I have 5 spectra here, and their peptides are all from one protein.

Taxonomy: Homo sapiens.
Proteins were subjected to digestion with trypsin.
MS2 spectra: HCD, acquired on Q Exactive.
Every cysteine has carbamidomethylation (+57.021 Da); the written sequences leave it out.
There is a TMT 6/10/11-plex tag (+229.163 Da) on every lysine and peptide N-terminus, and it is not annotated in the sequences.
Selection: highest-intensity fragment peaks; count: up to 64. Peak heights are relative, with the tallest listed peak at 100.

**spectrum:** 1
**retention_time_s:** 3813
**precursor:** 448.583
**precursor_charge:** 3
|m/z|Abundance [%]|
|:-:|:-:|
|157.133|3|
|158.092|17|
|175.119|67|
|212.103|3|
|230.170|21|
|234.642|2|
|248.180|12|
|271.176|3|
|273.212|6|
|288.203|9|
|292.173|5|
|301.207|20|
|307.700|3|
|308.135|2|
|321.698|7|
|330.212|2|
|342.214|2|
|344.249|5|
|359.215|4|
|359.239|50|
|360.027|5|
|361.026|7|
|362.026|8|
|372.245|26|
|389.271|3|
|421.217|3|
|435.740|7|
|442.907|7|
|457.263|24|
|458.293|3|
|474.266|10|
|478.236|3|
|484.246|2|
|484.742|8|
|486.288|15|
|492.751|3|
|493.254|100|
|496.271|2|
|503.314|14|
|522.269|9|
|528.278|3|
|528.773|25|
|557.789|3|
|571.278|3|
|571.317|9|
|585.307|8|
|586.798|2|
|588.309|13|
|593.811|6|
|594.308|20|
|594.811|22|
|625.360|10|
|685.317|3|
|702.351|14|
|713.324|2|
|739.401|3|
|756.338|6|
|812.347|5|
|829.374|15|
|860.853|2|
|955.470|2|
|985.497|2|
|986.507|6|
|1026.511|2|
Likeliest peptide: AANRNNDALR
Probability: 0.99
Labelled peaks: [(158.092, "y1-17"), (175.119, "y1"), (230.170, "whole tag"), (271.176, "y2-17"), (273.212, "a1"), (288.203, "y2"), (301.207, "b1"), (321.698, "b4(2+)"), (342.214, "y3-17"), (344.249, "a2"), (359.239, "y3"), (372.245, "b2"), (421.217, "y7-17(2+)"), (435.740, "b6(2+)"), (442.907, "prec-17(3+)"), (458.293, "a3"), (474.266, "y4"), (478.236, "y8-17(2+)"), (484.246, "b7-18(2+)"), (484.742, "b7-17(2+)"), (486.288, "b3"), (493.254, "b7(2+)"), (522.269, "y9(2+)"), (528.773, "b8(2+)"), (571.278, "y5-17"), (588.309, "y5"), (625.360, "b4-17"), (702.351, "y6"), (739.401, "b5-17"), (955.470, "y8-17"), (985.497, "b7"), (1026.511, "y9-17")]

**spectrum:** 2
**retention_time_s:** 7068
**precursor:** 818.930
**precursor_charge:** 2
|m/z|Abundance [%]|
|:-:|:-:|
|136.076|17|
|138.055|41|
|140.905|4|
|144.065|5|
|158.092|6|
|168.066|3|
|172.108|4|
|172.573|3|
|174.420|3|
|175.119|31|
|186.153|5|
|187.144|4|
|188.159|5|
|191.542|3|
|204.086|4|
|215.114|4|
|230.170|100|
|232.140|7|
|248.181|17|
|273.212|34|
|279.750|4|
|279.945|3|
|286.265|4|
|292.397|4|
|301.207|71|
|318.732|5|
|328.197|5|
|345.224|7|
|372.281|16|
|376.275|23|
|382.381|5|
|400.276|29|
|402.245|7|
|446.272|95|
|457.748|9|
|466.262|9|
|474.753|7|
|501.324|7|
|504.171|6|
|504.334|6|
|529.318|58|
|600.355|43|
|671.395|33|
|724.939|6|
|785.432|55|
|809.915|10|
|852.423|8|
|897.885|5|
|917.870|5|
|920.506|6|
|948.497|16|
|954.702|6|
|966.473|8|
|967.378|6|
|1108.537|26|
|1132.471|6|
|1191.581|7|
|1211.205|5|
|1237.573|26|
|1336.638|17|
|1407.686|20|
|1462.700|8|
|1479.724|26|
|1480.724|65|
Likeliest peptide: AVEAANYQDTIGR
Probability: 0.99
Labelled peaks: [(136.076, "imm. Y"), (158.092, "y1-17"), (175.119, "y1"), (215.114, "y2-17"), (230.170, "whole tag"), (232.140, "y2"), (273.212, "a1"), (301.207, "b1"), (328.197, "y3-17"), (345.224, "y3"), (372.281, "a2"), (400.276, "b2"), (446.272, "y4"), (501.324, "a3"), (529.318, "b3"), (600.355, "b4"), (671.395, "b5"), (785.432, "b6"), (809.915, "prec-18(2+)"), (852.423, "y7"), (920.506, "a7"), (948.497, "b7"), (1108.537, "y10"), (1191.581, "b9"), (1237.573, "y11"), (1336.638, "y12")]

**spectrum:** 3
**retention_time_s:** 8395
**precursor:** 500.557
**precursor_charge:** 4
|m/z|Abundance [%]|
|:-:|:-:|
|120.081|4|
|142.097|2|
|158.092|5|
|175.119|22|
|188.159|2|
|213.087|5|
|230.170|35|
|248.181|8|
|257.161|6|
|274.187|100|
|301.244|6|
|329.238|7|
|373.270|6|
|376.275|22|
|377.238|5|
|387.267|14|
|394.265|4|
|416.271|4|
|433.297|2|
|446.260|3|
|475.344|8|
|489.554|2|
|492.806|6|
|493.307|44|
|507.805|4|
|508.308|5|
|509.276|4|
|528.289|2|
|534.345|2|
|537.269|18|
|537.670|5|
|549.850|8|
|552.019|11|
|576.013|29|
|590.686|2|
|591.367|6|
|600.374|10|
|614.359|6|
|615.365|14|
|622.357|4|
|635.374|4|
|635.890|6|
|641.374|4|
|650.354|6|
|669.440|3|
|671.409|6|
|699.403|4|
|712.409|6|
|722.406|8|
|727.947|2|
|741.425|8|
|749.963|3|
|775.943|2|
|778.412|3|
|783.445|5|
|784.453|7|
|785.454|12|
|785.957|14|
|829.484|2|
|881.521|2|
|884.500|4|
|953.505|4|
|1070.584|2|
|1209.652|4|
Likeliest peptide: VSKPDLTAALRDVR
Probability: 0.99
Labelled peaks: [(158.092, "y1-17"), (175.119, "y1"), (213.087, "internal PD"), (230.170, "whole tag"), (257.161, "y2-17"), (274.187, "y2"), (301.244, "a1"), (329.238, "b1"), (387.267, "b3(2+)"), (416.271, "b2"), (493.307, "b5(2+)"), (507.805, "y9(2+)"), (508.308, "y9(2+) isotope"), (528.289, "y4-17"), (537.670, "b11(3+)"), (549.850, "b6(2+)"), (576.013, "b12(3+)"), (591.367, "b7-18(2+)"), (600.374, "b7(2+)"), (635.890, "b8(2+)"), (641.374, "y5-17"), (671.409, "b9(2+)"), (712.409, "y6-17"), (727.947, "b10(2+)"), (783.445, "y7-17"), (884.500, "y8-17"), (1209.652, "y11-17")]

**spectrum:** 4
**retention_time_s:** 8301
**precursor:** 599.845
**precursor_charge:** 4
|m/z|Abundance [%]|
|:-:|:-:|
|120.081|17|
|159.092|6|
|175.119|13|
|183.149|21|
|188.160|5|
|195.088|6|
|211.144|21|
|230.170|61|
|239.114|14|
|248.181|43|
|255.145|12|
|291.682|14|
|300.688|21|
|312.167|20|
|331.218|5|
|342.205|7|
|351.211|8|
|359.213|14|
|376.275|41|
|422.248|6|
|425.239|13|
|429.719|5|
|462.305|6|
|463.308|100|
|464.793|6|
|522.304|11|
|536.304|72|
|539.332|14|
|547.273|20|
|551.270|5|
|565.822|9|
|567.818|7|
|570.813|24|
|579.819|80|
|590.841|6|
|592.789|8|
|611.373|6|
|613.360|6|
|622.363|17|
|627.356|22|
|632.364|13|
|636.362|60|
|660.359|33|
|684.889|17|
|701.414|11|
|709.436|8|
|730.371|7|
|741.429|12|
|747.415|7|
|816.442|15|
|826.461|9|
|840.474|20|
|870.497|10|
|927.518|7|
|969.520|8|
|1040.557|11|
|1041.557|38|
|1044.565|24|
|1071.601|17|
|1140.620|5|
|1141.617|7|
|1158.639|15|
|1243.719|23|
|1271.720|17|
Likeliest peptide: LRETNLDSLPLVDTHSK
Probability: 0.99
Labelled peaks: [(183.149, "internal LP-28"), (211.144, "internal LP"), (230.170, "whole tag"), (239.114, "internal TH"), (291.682, "y3-18(2+)"), (300.688, "y3(2+)"), (342.205, "y4-18(2+)"), (351.211, "y4(2+)"), (376.275, "y1"), (422.248, "b5(2+)"), (425.239, "internal PLVD"), (463.308, "y2"), (536.304, "b7(2+)"), (570.813, "b8-18(2+)"), (579.819, "b8(2+)"), (611.373, "b3-17"), (627.356, "b9-18(2+)"), (636.362, "b9(2+)"), (684.889, "b10(2+)"), (701.414, "y4"), (741.429, "b11(2+)"), (816.442, "y5"), (826.461, "b5-17"), (1071.601, "b7"), (1140.620, "b8-18"), (1141.617, "b8-18 isotope"), (1158.639, "b8"), (1243.719, "a9"), (1271.720, "b9")]

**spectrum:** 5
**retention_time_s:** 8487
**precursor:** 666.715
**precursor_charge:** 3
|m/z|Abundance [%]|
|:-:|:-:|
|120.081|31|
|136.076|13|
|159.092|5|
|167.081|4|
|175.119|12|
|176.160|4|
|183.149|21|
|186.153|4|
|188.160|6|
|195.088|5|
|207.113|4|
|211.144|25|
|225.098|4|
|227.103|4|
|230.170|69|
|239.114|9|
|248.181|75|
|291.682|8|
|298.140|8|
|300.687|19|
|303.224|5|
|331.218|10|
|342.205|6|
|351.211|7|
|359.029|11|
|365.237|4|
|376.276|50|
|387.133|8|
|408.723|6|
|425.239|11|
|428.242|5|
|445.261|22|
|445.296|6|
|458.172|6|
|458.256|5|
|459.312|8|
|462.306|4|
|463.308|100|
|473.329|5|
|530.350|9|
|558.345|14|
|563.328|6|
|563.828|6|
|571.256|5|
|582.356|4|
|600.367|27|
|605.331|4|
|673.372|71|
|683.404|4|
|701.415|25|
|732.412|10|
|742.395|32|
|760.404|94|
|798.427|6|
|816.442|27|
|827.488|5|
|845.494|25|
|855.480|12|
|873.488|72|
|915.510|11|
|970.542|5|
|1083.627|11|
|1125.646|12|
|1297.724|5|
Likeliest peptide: TNLDSLPLVDTHSK
Probability: 0.99
Labelled peaks: [(183.149, "internal LP-28"), (211.144, "internal LP"), (225.098, "internal HS"), (230.170, "whole tag"), (239.114, "internal TH"), (291.682, "y3-18(2+)"), (300.687, "y3(2+)"), (303.224, "a1"), (331.218, "b1"), (342.205, "y4-18(2+)"), (351.211, "y4(2+)"), (376.276, "y1"), (408.723, "y5(2+)"), (425.239, "internal PLVD"), (445.261, "b2"), (445.296, "y2-18"), (458.256, "y6(2+)"), (463.308, "y2"), (530.350, "a3"), (558.345, "b3"), (563.328, "y8(2+)"), (563.828, "y8(2+) isotope"), (582.356, "y3-18"), (600.367, "y3"), (673.372, "b4"), (683.404, "y4-18"), (701.415, "y4"), (732.412, "a5"), (742.395, "b5-18"), (760.404, "b5"), (798.427, "y5-18"), (816.442, "y5"), (845.494, "a6"), (855.480, "b6-18"), (873.488, "b6"), (915.510, "y6"), (970.542, "b7"), (1083.627, "b8"), (1125.646, "y8"), (1297.724, "b10")]

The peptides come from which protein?
Vimentin (VIM, P08670).

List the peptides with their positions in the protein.
VSKPDLTAALRDVR (260-273), AANRNNDALR (301-310), AVEAANYQDTIGR (352-364), LRETNLDSLPLVDTHSK (423-439), TNLDSLPLVDTHSK (426-439).

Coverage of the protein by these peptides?
Coverage: 54 of 466 residues, 12%.